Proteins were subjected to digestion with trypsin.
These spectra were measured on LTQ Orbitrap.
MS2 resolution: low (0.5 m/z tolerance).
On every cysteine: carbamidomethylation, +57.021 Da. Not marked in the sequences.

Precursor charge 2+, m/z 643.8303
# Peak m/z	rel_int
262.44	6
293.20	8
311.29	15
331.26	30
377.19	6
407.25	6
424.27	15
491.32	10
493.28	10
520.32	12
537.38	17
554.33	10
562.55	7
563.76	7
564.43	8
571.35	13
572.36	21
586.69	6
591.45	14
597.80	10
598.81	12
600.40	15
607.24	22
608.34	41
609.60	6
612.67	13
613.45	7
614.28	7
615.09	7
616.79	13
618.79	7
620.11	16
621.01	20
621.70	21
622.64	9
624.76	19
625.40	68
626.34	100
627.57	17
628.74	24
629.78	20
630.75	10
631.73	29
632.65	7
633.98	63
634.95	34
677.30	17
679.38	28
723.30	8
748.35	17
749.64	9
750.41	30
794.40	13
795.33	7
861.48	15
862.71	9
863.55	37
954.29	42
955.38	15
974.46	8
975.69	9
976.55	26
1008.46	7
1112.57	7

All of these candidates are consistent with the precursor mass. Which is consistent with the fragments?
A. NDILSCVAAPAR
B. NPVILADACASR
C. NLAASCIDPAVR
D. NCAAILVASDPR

Best fit: B
The matched b and y ions number 2 for A, 16 for B, 3 for C and 2 for D.

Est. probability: 0.99
Assigned peaks: y4 493.28 | y5 564.43 | y6 679.38 | y7 750.41 | y8 863.55 | y9 976.55 | b3 311.29 | b4 424.27 | b5 537.38 | b6 608.34 | b8 794.40 | b11 1112.57 | y6-H2O++ 331.26 | b3-H2O 293.20 | b4-NH3 407.25 | b5-NH3 520.32 | b6-NH3 591.45 | b10-NH3 1008.46 | b8 13C 795.33